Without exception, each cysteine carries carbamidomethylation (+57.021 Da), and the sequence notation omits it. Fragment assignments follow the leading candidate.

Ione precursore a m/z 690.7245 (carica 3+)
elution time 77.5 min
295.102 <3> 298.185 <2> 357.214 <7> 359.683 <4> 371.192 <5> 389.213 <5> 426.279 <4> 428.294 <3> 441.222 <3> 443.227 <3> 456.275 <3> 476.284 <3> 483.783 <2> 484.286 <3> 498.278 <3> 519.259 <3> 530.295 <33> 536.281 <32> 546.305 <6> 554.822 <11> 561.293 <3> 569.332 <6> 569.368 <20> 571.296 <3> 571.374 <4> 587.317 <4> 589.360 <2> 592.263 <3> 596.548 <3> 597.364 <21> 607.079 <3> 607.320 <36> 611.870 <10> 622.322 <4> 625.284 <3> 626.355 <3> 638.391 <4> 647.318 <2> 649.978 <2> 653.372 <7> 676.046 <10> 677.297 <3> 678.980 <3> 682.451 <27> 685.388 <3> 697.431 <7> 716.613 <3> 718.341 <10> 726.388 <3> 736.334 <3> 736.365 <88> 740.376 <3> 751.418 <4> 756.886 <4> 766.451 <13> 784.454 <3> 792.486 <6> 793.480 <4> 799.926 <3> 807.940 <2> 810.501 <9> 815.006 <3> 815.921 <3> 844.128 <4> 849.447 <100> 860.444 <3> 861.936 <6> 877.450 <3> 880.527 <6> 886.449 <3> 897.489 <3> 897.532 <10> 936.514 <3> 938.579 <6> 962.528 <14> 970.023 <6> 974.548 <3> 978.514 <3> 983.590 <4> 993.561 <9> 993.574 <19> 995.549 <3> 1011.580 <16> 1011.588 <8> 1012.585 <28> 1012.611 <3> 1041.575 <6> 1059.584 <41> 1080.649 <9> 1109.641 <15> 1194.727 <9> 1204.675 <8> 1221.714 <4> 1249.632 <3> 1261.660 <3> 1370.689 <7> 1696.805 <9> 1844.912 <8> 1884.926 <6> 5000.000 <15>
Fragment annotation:
389.213: y_4
536.281: y_5 +F
607.320: y_6 +A
736.365: y_7 +E
849.447: y_8 +L
962.528: y_9 +L
1059.584: y_10 +P
530.295: y_10^2+
587.317: y_11^2+ +N
751.418: y_14^2+ +LQS
807.940: y_15^2+ +I
357.214: b_3 +IKD
456.275: b_4 +V
569.368: b_5 +I
682.451: b_6 +L
810.501: b_7 +Q
897.532: b_8 +S
1011.580: b_9 +N
554.822: b_10^2+ +P
1221.714: b_11 +L
519.259: y_5-NH3
718.341: y_7-H2O
359.683: y_7-H2O^2+
1041.575: y_10-H2O
622.322: y_12-NH3^2+
1370.689: y_13-H2O
970.023: y_18-H2O^2+
792.486: b_7-H2O
793.480: b_7-NH3
880.527: b_8-NH3
993.574: b_9-H2O
546.305: b_10-NH3^2+
1204.675: b_11-NH3
983.590: a_9
443.227: internal-LQSN
Best hit: IKDVILQSNPLLEAFGNAK (prob. 99%)
Molecular formula: C94H156N24O28
Explained intensity: 62%
Backbone bonds with an ion: 13 of 18
Stretches of unproven order: I1-D3, G16-K19

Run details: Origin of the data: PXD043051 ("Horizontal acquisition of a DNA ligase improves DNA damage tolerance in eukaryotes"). The sample originates from Adineta vaga. Sample details: material: whole animal soluble protein extract. Digestion enzyme: trypsin. The data come from timsTOF Pro.